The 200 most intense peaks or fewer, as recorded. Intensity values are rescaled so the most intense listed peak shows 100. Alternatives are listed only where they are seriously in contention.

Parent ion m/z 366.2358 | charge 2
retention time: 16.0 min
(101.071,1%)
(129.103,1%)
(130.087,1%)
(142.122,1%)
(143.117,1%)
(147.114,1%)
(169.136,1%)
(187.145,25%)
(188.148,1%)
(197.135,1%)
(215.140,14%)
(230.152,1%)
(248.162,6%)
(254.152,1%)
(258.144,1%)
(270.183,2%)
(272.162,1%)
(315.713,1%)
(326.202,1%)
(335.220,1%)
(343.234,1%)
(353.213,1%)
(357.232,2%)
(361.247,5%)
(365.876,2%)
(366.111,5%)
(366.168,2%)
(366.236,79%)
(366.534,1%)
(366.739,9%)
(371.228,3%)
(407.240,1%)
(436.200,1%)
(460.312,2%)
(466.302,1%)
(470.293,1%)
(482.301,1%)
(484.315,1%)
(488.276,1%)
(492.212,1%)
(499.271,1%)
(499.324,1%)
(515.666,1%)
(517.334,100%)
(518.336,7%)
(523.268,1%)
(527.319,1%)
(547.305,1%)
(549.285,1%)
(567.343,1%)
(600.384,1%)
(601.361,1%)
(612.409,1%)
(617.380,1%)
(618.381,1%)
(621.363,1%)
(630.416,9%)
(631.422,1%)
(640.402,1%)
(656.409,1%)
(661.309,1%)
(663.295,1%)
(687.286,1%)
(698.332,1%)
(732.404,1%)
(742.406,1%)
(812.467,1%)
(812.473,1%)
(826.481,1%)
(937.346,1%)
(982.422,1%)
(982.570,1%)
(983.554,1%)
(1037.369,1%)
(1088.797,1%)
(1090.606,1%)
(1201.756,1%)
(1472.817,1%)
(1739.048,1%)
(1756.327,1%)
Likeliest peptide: TLGVLTK
Match confidence: 0.99
Alternatives: none in contention
PTMs: none
Molecular formula: C33H62N8O10
Error: -2.5 ppm
Intensity explained: 92%
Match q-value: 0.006
Protein's organism: Trypanosoma brucei
Residues whose order the peaks leave open: none
Matched peaks: 147.11 -> y1 +K, 248.16 -> y2 +T, 361.25 -> y3 +L, 460.31 -> y4 +V, 517.33 -> y5 +G, 630.42 -> y6 +L, 315.71 -> y6(2+), 215.14 -> b2 +TL, 272.16 -> b3 +G, 371.23 -> b4 +V, 484.32 -> b5 +L, 129.10 -> y1-H2O, 130.09 -> y1-NH3, 230.15 -> y2-H2O, 343.23 -> y3-H2O, 499.32 -> y5-H2O, 612.41 -> y6-H2O, 197.14 -> b2-H2O, 254.15 -> b3-H2O, 353.21 -> b4-H2O, 466.30 -> b5-H2O, 567.34 -> b6-H2O, 187.15 -> a2, 357.23 -> prec-H2O(2+), 366.24 -> prec(2+), 270.18 -> int. LGV, 188.15 -> a2 M+1, 366.74 -> prec(2+) M+1, 518.34 -> y5 M+1, 631.42 -> y6 M+1

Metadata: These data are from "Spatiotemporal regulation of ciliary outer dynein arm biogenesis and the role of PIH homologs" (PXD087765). Sample organism: Trypanosoma brucei. YFP-IC1 captured on GFP-Trap beads (BioID2 baits on streptavidin beads); on-bead TCEP reduction, MMTS alkylation, overnight trypsin digestion, desalting; LC-MS/MS on TripleTOF 5600. Recorded for this sample: genotype: PIH1D1 RNAi knockdown. Peptides were produced with trypsin as the protease. Measurements were performed with TripleTOF 5600 as the instrument.